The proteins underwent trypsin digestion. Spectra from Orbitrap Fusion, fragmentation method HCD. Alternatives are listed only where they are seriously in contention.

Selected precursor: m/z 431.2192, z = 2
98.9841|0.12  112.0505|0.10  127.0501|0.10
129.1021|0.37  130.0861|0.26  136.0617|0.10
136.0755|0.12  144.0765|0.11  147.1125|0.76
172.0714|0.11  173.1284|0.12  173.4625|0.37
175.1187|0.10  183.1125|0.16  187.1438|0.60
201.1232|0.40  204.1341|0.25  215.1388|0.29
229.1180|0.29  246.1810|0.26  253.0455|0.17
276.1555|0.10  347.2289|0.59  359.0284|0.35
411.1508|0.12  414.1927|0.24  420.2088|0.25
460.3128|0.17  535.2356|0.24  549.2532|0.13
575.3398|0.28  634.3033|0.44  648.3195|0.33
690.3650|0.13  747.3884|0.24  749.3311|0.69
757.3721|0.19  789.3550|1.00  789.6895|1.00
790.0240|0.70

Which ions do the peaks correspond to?
129.10 y1-H2O; 130.09 y1-NH3; 144.08 a2; 147.11 y1; 172.07 b2; 246.18 y2; 347.23 y3; 460.31 y4; 575.34 y5; 690.37 y6; 747.39 y7

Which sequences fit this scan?
NGDDITVK
Posterior probability: 0.99

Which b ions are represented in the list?
b2.

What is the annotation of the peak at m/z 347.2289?
You are looking at y3 at m/z 347.2289, which corresponds to the last 3 residues (TVK), charge 1+.

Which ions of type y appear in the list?
y1, y2, y3, y4, y5, y6 and y7.

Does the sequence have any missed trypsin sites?
It has none.